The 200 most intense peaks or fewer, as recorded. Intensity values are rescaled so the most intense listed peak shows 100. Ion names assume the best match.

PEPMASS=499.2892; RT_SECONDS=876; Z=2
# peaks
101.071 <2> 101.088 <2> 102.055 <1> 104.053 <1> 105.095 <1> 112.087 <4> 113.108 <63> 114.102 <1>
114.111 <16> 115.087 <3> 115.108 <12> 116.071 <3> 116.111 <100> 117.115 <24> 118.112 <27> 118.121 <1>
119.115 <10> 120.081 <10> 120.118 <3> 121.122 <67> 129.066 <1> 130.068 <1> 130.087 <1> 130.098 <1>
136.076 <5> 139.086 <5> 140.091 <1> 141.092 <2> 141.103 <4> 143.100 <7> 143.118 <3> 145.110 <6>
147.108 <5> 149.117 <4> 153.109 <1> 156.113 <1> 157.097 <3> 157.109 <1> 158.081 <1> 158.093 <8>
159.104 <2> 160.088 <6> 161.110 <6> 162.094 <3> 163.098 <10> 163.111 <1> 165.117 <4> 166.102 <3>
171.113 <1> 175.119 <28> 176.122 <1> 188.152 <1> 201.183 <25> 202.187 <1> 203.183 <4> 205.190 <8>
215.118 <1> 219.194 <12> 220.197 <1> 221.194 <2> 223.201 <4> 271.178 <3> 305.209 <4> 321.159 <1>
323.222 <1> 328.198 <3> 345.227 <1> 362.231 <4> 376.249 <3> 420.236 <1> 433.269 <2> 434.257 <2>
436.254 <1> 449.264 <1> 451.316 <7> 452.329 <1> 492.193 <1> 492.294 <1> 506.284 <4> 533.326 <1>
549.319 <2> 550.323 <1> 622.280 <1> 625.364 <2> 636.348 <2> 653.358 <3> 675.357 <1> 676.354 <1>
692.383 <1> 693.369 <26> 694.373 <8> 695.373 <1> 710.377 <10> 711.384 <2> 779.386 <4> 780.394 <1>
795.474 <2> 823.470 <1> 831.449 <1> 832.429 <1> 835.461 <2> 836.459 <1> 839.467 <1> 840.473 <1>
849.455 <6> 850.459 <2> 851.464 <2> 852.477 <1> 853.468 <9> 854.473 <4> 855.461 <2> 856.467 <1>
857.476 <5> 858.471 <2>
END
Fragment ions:
  175.119 y1 +R
  345.227 y3 +GI
  492.294 y4 +F
  549.319 y5 +G
  636.348 y6 +S
  362.231 b1 +(+304.21)-G
  449.264 b2 +S
  506.284 b3 +G
  653.358 b4 +F
  710.377 b5 +G
  823.470 b6 +I
  157.109 y1-H2O
  158.093 y1-NH3
  271.178 y2-NH3
  328.198 y3-NH3
  625.364 a4
  112.087 imm R-NH3
  113.108 reporter
  114.102 reporter
  114.111 reporter
  115.108 reporter
  116.111 reporter
  117.115 reporter
  118.112 reporter
  118.121 reporter
  119.115 reporter
  120.118 reporter
  121.122 reporter
  176.122 y1 iso1
  550.323 y5 iso1
  711.384 b5 iso1
Ranking:
* (+304.21)-GSGFGIR	0.99
Modified residues: an iTRAQ 8-plex tag on the N-terminus
Explained intensity: 60%
Bond coverage: 6 of 6
Species: Acanthochromis polyacanthus
Measured neutral mass: 996.564 Da

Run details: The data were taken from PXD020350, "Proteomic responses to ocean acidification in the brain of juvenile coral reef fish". Organism(s): Acanthochromis polyacanthus. Sample conditions: material: whole brain; time: juvenile, 5 weeks old; extract: protein, tryptic peptides, SCX fractionated; mixed channels: control and elevated CO2 (short-term, long-term, inter-generational) for sensitive and tolerant parental phenotypes. Protein digestion was performed with trypsin. Measurements were performed with Q Exactive HF as the instrument.